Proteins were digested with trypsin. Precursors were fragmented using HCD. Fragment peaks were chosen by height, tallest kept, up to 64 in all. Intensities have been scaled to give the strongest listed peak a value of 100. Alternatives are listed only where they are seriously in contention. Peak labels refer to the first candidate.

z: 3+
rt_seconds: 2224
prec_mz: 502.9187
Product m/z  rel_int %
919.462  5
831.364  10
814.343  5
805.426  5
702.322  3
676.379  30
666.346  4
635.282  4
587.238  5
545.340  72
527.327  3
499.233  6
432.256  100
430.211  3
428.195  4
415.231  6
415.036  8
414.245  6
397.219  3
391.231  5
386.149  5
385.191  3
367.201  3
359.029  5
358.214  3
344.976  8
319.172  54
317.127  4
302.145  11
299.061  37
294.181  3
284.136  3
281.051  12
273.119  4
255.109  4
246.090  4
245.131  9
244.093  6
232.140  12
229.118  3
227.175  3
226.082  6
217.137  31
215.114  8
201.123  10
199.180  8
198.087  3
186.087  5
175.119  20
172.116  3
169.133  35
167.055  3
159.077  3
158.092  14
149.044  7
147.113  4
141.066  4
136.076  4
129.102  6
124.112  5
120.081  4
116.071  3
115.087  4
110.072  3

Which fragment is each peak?
141.066 internal AS-H2O, 158.092 y1-NH3, 159.077 internal AS, 175.119 y1, 186.087 internal AN, 199.180 internal LL-CO, 201.123 internal LS, 215.114 y2-NH3, 217.137 a2, 226.082 internal NE-H2O, 227.175 internal LL, 232.140 y2, 244.093 internal NE, 245.131 b2, 246.090 internal MGG, 255.109 internal SAN-H2O, 273.119 internal SAN, 302.145 y3-NH3, 317.127 internal MGGA, 319.172 y3, 358.214 internal MLL, 414.245 y4-H2O, 415.231 y4-NH3, 430.211 b5, 432.256 y4, 499.233 b6-H2O, 527.327 y5-H2O, 545.340 y5, 676.379 y6, 702.322 b8, 805.426 y7, 814.343 b9-NH3, 831.364 b9, 919.462 y8

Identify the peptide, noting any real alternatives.
  IMGGASANEMLLSGR (99%)

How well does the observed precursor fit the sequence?
Error in ppm: +0.8 (calculated m/z 502.9183).

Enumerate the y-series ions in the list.
y1, y2, y3, y4, y5, y6, y7 and y8.

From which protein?
Chromodomain Y-like protein (CDYL, Q9Y232), residues 493 to 507.

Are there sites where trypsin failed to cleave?
No, none.